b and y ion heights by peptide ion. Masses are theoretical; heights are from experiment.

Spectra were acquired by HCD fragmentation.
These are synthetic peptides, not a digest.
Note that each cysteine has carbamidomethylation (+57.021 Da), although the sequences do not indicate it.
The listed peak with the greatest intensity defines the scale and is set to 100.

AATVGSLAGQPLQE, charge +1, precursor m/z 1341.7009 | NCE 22
276.119=2% y2
486.256=41% y4
487.251=2% b6
600.335=9% b7
614.314=10% y5
728.394=5% b9
742.373=17% y7
855.457=6% y8
856.452=100% b10
942.489=4% y9
953.505=3% b11
999.511=13% y10
1066.589=10% b12
1098.579=3% y11
1194.648=15% b13
1199.627=4% y12

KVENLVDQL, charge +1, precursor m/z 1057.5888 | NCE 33
260.160=8% y2
357.213=26% b3
471.256=23% b4
584.340=90% b5
683.409=100% b6
798.436=96% b7
926.494=39% b8

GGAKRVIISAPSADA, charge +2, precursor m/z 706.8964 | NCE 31
205.082=13% y2
276.119=4% y3
363.151=3% y4
460.204=82% y5
470.283=2% b5
477.298=12% b10²⁺
525.825=16% b11²⁺
531.241=9% y6
569.352=18% b6
604.859=12% b13²⁺
618.273=3% y7
662.373=33% b14²⁺
682.436=14% b7
795.520=26% b8
882.552=13% b9
953.589=100% b10
1137.674=5% b12
1208.711=6% b13

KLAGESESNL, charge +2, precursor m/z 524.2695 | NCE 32
132.102=69% y1
242.186=21% b2
246.145=29% y2
313.223=27% b3
333.177=6% y3
370.245=10% b4
499.287=71% b5
586.320=48% b6
715.362=100% b7
802.394=65% b8
916.437=67% b9

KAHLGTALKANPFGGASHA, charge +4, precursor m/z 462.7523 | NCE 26
221.606=2% y5²⁺
227.114=9% y2
250.117=3% y6²⁺
254.156=4% b5²⁺
304.679=3% b6²⁺
314.146=6% y3
337.198=6% b3
340.198=5% b7²⁺
369.221=2% b11³⁺
372.177=13% y8²⁺
385.183=4% y4
396.740=3% b8²⁺
401.572=29% b12³⁺
442.204=13% y5
450.282=2% b4
450.594=2% b13³⁺
469.602=2% b14³⁺
496.306=5% b10²⁺
499.226=100% y6
553.327=37% b11²⁺
573.969=1% y18³⁺
585.307=3% y12²⁺
601.854=9% b12²⁺
608.352=1% b6
620.825=4% y13²⁺
646.294=8% y7
671.349=3% y14²⁺
675.388=2% b13²⁺
679.389=2% b7
699.860=4% y15²⁺
743.347=3% y8
792.473=2% b8

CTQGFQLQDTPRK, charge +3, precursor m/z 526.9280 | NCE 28
147.113=8% y1
251.161=14% y4²⁺
262.086=32% b2
308.674=2% y5²⁺
372.704=8% y6²⁺
390.144=8% b3
400.267=20% y3
429.246=19% y7²⁺
447.166=11% b4
493.275=11% y8²⁺
501.314=39% y4
566.809=15% y9²⁺
594.234=14% b5
595.320=100% y10²⁺
616.341=73% y5
659.349=88% y11²⁺
709.873=33% y12²⁺
722.293=28% b6
744.400=60% y6
835.377=4% b7
857.484=40% y7
985.543=9% y8

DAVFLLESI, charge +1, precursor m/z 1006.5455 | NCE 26
187.071=2% b2
219.134=3% y2
286.140=40% b3
348.177=5% y3
433.208=65% b4
461.261=5% y4
546.292=100% b5
574.345=9% y5
659.376=51% b6
721.413=7% y6
788.419=30% b7
875.451=12% b8

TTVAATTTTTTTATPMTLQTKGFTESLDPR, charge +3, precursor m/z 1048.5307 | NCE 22
203.103=6% b2
272.172=100% y2
302.171=9% b3
373.208=18% b4
444.245=12% b5
545.293=12% b6
646.341=6% b7
747.388=3% b8
910.964=24% y16²⁺
961.488=26% y17²⁺
997.007=24% y18²⁺
1021.495=6% y9
1047.530=29% y19²⁺
1098.054=41% y20²⁺
1148.578=44% y21²⁺
1199.102=59% y22²⁺
1249.626=62% y23²⁺
1250.638=21% y11
1300.150=53% y24²⁺
1350.673=68% y25²⁺
1386.192=35% y26²⁺
1436.710=6% b28²⁺
1471.245=6% y28²⁺

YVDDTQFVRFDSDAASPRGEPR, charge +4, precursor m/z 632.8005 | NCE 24
263.139=17% b2
272.172=13% y2
378.166=2% b3
470.752=5% y9²⁺
520.922=2% y14³⁺
553.945=1% y15³⁺
571.781=2% y11²⁺
602.968=3% y16³⁺
645.654=3% y17³⁺
679.336=8% y18³⁺
717.679=8% y19³⁺
756.021=100% y20³⁺
789.044=12% y21³⁺